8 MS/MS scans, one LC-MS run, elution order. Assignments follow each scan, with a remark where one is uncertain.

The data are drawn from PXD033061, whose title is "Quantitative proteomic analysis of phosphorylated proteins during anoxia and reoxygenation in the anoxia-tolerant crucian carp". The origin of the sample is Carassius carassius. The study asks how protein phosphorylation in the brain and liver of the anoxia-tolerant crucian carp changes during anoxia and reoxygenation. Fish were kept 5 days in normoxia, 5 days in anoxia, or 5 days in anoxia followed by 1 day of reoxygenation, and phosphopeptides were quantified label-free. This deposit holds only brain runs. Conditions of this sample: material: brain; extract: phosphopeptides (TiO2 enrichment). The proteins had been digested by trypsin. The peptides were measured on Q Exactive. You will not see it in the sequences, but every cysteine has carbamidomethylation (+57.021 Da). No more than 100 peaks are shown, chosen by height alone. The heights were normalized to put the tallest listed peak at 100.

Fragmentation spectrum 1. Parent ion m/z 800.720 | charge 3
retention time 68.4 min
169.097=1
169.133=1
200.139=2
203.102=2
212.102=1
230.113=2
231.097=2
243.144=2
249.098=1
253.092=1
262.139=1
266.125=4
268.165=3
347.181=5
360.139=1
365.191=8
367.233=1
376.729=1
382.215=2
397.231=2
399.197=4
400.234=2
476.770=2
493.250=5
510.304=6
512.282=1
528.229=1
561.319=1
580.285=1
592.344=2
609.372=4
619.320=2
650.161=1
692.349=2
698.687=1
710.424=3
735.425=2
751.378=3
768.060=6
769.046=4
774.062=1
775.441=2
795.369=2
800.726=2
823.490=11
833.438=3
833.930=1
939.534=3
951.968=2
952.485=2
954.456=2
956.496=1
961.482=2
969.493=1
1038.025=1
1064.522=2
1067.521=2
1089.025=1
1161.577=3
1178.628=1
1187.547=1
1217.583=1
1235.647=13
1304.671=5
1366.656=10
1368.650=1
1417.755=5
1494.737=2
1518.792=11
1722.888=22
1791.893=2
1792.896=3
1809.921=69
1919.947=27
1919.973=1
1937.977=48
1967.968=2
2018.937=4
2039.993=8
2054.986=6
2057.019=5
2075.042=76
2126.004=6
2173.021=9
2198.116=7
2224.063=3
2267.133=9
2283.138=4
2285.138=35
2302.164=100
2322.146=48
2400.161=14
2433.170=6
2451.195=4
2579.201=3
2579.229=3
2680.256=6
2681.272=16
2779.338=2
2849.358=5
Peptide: NLHQSGFTLS[Phospho]GPEEAPVRPAGR
Chance of being right: 90%
Lower-ranked matches: NLHQSGFT[Phospho]LSGPEEAPVRPAGR [5%]
Mods: phosphorylation on S10 | Intensity explained: 44%
Marked peaks (top candidate): {"2075.042": "y20-98", "1809.921": "y18-98", "1937.977": "y19-98", "1722.888": "y17-98", "1235.647": "y12", "823.490": "y8", "1518.792": "y15-98", "2173.021": "y20", "365.191": "b3", "768.060": "prec-98^3+", "1304.671": "y13-98", "493.250": "b4", "1417.755": "y14-98", "347.181": "b3-18", "2018.937": "y19-17", "266.125": "int. HQ", "268.165": "int. APV", "833.438": "y16-98^2+", "200.139": "a2", "735.425": "y7-17", "400.234": "y4", "1064.522": "b21-98^2+", "954.456": "y18^2+", "1067.521": "b10-98", "951.968": "b18-98^2+", "476.770": "y9^2+", "800.726": "prec^3+", "1178.628": "y11", "376.729": "y7^2+", "580.285": "b5", "169.097": "int. AP", "969.493": "y19-98^2+", "1038.025": "y20-98^2+"}

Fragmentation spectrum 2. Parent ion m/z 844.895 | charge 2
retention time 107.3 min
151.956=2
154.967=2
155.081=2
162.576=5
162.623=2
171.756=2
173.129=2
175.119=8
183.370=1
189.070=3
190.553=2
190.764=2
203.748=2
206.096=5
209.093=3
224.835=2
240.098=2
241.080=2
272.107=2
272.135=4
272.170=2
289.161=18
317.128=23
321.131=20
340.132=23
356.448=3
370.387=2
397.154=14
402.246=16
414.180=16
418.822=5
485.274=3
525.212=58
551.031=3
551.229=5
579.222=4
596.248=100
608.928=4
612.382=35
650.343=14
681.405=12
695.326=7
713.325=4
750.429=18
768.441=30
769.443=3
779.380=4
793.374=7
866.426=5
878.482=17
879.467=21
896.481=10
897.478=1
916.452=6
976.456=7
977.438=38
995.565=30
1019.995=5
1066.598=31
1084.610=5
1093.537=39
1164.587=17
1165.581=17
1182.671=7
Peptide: [Gln->pyro-Glu]-QPMGQAVQSS[Phospho]PILNR
Chance of being right: 99%
Mods: cyclisation to pyroglutamate on the N-terminus and phosphorylation on S10 | Intensity explained: 73%
Marked peaks: {"596.248": "b6", "525.212": "b5", "1093.537": "y9", "977.438": "y8-17", "612.382": "y5", "1066.598": "y10-98", "995.565": "y9-98", "768.441": "y7-98", "317.128": "int. MGQ", "340.132": "b3", "289.161": "y2", "1164.587": "y10", "1165.581": "y10 13C", "414.180": "int. PMGQ", "402.246": "y3", "397.154": "b4", "681.405": "y6-98", "175.119": "y1", "695.326": "b7", "976.456": "y8-18", "272.135": "y2-17", "779.380": "y6", "579.222": "b6-17", "189.070": "int. MG", "769.443": "y7-98 13C", "209.093": "b2"}

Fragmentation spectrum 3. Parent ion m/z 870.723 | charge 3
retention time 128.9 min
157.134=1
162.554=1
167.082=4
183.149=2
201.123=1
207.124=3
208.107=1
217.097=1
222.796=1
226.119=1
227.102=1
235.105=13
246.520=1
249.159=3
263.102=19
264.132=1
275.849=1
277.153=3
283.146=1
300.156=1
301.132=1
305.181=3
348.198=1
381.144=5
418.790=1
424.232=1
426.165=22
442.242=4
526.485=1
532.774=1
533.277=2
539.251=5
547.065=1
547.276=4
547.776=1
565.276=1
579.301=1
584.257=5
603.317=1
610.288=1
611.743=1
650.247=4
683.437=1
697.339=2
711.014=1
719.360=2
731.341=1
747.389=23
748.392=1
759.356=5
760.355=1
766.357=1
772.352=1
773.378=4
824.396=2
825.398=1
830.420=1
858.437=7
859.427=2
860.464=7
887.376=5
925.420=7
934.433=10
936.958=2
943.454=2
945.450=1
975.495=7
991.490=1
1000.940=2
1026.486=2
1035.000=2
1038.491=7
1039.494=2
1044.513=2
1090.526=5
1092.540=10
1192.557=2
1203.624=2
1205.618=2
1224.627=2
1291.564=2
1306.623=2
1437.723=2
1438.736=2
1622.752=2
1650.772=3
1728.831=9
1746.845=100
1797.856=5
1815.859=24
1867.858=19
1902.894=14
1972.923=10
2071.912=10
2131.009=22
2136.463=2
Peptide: DFYLASS[Phospho]PPDSFLDDLPAHHSAK
Chance of being right: 80%
Lower-ranked matches: DFYLAS[Phospho]SPPDSFLDDLPAHHSAK [15%]
Marked peaks (top candidate): {"1746.845": "y16", "1815.859": "y17-98", "747.389": "y7", "426.165": "b3", "263.102": "b2", "1902.894": "y18-98", "235.105": "a2", "2071.912": "y19", "1728.831": "y16-18", "975.495": "y9", "1090.526": "y10", "539.251": "b4", "442.242": "y4", "305.181": "y3", "249.159": "int. YL-28", "277.153": "int. YL", "1203.624": "y11", "1437.723": "y13", "1000.940": "y18^2+", "1438.736": "y13 13C", "719.360": "y13^2+", "424.232": "y4-18", "610.288": "b5", "579.301": "y5", "201.123": "y2-17", "748.392": "y7 13C"}

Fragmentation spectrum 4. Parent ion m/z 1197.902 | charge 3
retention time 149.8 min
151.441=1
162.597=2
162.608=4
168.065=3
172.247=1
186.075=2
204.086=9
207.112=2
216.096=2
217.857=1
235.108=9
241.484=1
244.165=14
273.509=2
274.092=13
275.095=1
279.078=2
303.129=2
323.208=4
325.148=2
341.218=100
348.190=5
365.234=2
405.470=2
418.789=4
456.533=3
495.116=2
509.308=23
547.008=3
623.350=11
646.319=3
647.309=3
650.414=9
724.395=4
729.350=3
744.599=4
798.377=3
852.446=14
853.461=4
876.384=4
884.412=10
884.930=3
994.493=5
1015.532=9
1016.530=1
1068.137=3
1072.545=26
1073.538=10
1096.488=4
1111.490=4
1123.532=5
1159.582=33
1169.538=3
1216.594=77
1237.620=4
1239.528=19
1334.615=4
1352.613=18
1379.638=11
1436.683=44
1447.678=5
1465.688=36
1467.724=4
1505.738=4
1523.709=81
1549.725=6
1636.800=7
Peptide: AYLGPGSTS[Phospho]PVELITNSTSISGYGSGYQTNPAPPK
Chance of being right: 90%
Lower-ranked matches: AYLGPGST[Phospho]SPVELITNSTSISGYGSGYQTNPAPPK [10%]
Mods: phosphorylation on S9 | Intensity explained: 79%
Marked peaks (top candidate): {"341.218": "y3", "1523.709": "y15", "1216.594": "y12", "1436.683": "y14", "1465.688": "b14", "1159.582": "y11", "1072.545": "y10", "509.308": "y5", "1239.528": "b12", "1352.613": "b13", "244.165": "y2", "852.446": "y8", "1379.638": "y13", "623.350": "y6", "1015.532": "y9", "235.108": "b2", "1636.800": "y16", "348.190": "b3", "1447.678": "b14-18", "724.395": "y7", "1334.615": "b13-18", "323.208": "y3-18", "729.350": "b8-18", "646.319": "b7", "207.112": "a2", "303.129": "int. TNS", "216.096": "int. TN", "162.597": "y3-17^2+", "1016.530": "y9 13C"}

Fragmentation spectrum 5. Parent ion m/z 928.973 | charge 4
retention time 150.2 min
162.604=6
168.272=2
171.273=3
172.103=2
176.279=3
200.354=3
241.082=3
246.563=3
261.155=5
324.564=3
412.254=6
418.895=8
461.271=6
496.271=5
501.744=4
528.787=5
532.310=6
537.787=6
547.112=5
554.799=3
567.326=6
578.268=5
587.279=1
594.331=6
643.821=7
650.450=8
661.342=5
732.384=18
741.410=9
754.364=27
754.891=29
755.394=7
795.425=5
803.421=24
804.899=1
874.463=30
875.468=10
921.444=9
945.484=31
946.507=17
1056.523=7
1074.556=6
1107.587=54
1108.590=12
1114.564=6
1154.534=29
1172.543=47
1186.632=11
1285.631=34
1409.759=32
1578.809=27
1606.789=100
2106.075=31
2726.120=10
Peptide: RILS[Phospho]DVTHSTIFGVPVS[Phospho]KSTQLLQAAAAEASLNK
Chance of being right: 30%
Lower-ranked matches: RILS[Phospho]DVTHSTIFGVPVSKS[Phospho]TQLLQAAAAEASLNK [30%]; RILS[Phospho]DVTHSTIFGVPVSKST[Phospho]QLLQAAAAEASLNK [15%]
Marked peaks (top candidate): {"1606.789": "b14", "1172.543": "b10-18", "1285.631": "b11-18", "1409.759": "b13-98", "945.484": "y10", "874.463": "y9", "754.364": "b13^2+", "803.421": "y8", "732.384": "y7", "1186.632": "y12", "875.468": "y9 13C", "643.821": "b11-17^2+", "1056.523": "y11-17", "532.310": "y5", "567.326": "b5-98", "461.271": "y4", "661.342": "y6", "261.155": "y2", "496.271": "b9-98^2+", "501.744": "b8^2+"}

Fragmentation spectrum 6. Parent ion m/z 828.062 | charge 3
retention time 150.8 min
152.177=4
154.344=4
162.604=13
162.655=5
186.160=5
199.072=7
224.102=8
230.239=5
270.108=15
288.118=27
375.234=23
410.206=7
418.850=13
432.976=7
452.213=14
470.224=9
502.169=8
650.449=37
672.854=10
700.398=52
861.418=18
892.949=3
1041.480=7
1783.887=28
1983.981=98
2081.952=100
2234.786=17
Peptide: ESAISLCDFDLRPPT[Phospho]PIDLSR
Chance of being right: 90%
Mods: phosphorylation on T15 | Intensity explained: 72%
Marked peaks: {"2081.952": "y17", "1983.981": "y17-98", "700.398": "y6", "1783.887": "y15-98", "288.118": "b3", "375.234": "y3", "861.418": "y14^2+", "270.108": "b3-18", "672.854": "y11^2+", "470.224": "b5-18", "1041.480": "y17^2+", "199.072": "b2-18"}

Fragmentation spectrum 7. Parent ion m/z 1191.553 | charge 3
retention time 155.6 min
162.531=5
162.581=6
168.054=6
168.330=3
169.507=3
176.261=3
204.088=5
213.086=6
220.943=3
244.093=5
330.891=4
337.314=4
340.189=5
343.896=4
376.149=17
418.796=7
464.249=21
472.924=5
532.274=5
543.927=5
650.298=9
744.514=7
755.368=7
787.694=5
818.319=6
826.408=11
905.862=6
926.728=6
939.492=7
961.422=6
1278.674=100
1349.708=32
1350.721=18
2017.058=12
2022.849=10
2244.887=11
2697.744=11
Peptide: ENMLDGVTTKTFCGT[Phospho]PDYIAPEIIAYQPYGK
Chance of being right: 55%
Lower-ranked matches: ENMLDGVTTKT[Phospho]FCGTPDYIAPEIIAYQPYGK [10%]; ENMLDGVTTKTFCGTPDY[Phospho]IAPEIIAYQPYGK [5%]; ENMLDGVT[Phospho]TKTFCGTPDYIAPEIIAYQPYGK [5%]
Marked peaks (top candidate): {"1278.674": "y11", "1349.708": "y12", "464.249": "y4", "1350.721": "y12 13C", "376.149": "int. PDY", "826.408": "y7", "755.368": "y6", "939.492": "y8", "213.086": "int. PD", "961.422": "b9", "244.093": "b2", "340.189": "int. PEI"}

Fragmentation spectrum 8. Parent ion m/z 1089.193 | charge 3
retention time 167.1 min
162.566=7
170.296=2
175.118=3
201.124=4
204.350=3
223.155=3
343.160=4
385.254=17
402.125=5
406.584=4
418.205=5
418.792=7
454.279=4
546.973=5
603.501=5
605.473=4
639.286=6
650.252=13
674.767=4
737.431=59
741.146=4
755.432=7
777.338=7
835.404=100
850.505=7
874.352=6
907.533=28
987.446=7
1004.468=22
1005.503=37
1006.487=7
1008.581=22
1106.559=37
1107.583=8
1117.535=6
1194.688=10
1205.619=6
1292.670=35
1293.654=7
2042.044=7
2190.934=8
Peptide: LDFSGQENLLNDLNDDGISVTGLPVSS[Phospho]PLR
Chance of being right: 85%
Mods: phosphorylation on S27 | Intensity explained: 81%
Marked peaks: {"835.404": "y7", "737.431": "y7-98", "1106.559": "y10", "1005.503": "y9", "1292.670": "y12", "907.533": "y9-98", "1004.468": "b9", "1008.581": "y10-98", "385.254": "y3", "1194.688": "y12-98", "987.446": "b9-17", "850.505": "y8-98", "777.338": "b7", "1205.619": "y11", "874.352": "b8-17", "639.286": "y5", "1117.535": "b10", "418.205": "y7^2+", "402.125": "int. NDDG", "343.160": "int. LND", "454.279": "y4-98", "201.124": "a2", "175.118": "y1"}